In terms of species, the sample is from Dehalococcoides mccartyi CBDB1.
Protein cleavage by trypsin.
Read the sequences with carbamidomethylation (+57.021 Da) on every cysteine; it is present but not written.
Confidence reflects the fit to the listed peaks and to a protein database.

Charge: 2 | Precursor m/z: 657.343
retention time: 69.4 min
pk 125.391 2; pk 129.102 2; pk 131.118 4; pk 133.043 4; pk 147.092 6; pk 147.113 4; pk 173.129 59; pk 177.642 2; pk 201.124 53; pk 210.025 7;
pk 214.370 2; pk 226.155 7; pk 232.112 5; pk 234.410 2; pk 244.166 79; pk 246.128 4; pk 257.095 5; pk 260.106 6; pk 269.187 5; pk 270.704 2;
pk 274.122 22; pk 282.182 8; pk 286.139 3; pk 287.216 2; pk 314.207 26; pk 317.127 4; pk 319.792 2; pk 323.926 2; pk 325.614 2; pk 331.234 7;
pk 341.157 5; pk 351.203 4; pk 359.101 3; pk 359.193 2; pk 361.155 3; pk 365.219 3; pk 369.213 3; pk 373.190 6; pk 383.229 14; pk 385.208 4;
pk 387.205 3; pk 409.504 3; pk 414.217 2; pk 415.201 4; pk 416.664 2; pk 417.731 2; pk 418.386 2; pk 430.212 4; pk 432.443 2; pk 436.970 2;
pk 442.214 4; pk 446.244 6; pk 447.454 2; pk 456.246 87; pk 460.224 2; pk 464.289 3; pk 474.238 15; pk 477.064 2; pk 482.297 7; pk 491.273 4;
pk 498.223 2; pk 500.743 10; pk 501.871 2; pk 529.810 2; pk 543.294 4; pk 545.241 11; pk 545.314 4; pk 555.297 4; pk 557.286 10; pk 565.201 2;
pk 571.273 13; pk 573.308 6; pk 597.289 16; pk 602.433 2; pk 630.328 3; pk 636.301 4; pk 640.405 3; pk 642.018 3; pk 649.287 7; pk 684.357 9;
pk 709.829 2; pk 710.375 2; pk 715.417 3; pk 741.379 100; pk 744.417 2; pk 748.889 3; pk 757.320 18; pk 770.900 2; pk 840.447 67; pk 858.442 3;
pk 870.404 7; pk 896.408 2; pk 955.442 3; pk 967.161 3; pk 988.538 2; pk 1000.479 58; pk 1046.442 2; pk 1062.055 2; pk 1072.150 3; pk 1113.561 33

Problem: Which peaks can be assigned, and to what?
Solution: y1 at 147.113, y2 at 244.166, y3 at 359.193, y4 at 456.246, y5 at 571.273, y6 at 684.357, y7 at 741.379, y8 at 840.447, y9 at 1000.479, y9 2+ at 500.743, y10 at 1113.561, y10 2+ at 557.286, b2 at 201.124, b3 at 314.207, b4 at 474.238, b5 at 573.308, b6 at 630.328, b8 at 858.442, y1-H2O at 129.102, y2-H2O at 226.155, b5-H2O at 555.297, a2 at 173.129, a4 at 446.244, a5 at 545.314, internal CV-CO at 232.112, internal LC-CO at 246.128, internal CV at 260.106, internal LC at 274.122, internal GLD at 286.139, internal CVG at 317.127, internal LCV at 373.190, internal VGLD at 385.208, internal LLC at 387.205, internal LCVG at 430.212, immonium C(cam) at 133.043

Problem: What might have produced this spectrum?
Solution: SLLCVGLDPDPK
Assignment confidence: 99%

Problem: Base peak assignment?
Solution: Identity of m/z 741.379: y7 - the last 7 residues (GLDPDPK), charge 1+.